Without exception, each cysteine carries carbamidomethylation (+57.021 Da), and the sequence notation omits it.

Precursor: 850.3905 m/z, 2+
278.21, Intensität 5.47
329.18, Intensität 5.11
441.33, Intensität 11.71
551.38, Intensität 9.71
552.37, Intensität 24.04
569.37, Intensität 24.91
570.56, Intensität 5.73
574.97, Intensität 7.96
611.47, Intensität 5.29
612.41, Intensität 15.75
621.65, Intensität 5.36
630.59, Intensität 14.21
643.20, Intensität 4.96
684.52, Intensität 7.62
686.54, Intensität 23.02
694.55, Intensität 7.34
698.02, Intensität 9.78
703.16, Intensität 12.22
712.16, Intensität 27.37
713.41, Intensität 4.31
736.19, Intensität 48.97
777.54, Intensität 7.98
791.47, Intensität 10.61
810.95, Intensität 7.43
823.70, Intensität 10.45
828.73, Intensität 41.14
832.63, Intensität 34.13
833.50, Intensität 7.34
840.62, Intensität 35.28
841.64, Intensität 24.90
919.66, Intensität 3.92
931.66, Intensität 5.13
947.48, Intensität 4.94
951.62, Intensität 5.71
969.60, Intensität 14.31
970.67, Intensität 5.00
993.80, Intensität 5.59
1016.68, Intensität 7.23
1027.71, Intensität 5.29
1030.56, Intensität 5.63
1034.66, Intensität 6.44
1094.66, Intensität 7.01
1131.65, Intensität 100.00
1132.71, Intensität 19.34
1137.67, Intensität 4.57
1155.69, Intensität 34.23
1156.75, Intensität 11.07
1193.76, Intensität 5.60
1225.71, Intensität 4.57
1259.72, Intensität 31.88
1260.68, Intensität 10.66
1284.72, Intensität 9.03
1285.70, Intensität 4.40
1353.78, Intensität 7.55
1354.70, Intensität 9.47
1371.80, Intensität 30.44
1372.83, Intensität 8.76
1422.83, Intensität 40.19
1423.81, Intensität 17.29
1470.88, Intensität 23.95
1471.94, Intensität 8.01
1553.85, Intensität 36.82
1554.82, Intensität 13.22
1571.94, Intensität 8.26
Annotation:
| m/z | ion |
|---|---|
| 1131.65 | b9 |
| 736.19 | y11(2+) |
| 1422.83 | b11 |
| 1553.85 | b12 |
| 840.62 | y6 |
| 1155.69 | y8 |
| 1259.72 | b10 |
| 1371.80 | y10 |
| 712.16 | b11(2+) |
| 569.37 | y4 |
| 552.37 | y4-NH3 |
| 1470.88 | y11 |
| 686.54 | y10(2+) |
| 1132.71 | b9+i |
| 1423.81 | b11+i |
| 969.60 | y7 |
| 630.59 | b10(2+) |
| 1554.82 | b12+i |
| 441.33 | y3 |
| 1156.75 | y8+i |
| 1260.68 | b10+i |
| 551.38 | y4-H2O |
| 1354.70 | y10-NH3 |
| 1284.72 | y9 |
| 1372.83 | y10+i |
| 1471.94 | y11+i |
| 777.54 | b12(2+) |
| 684.52 | y5 |
| 1353.78 | y10-H2O |
| 1016.68 | b8 |
| 570.56 | y4+i |
| 951.62 | y7-H2O |
| 278.21 | y2 |
| 970.67 | y7+i |
| 643.20 | y9(2+) |
| 1137.67 | y8-H2O |
| 1285.70 | y9+i |
| 713.41 | b6-H2O |
Proposed peptide: TQVSEWERDQYMK
Certainty: 99%
Close rivals: none found
Modifications: none; Elemental formula: C73H110N20O25S; Calculated monoisotopic mass: 1698.7672 Da; Explained intensity: 73%; Bond coverage: 11 of 12; Order not fixed by the main ion series: T1-Q2

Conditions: The sample was sourced from Staphylococcus aureus subsp. aureus str. Newman. Recorded for this sample: strain: Newman; material: cells; medium: chemically defined medium without methionine; treatment: methionine addition after methionine deprivation; dose: 10 mM methionine. The peptides come from proteins digested with trypsin. Expect fragment mass errors of up to 0.5 m/z.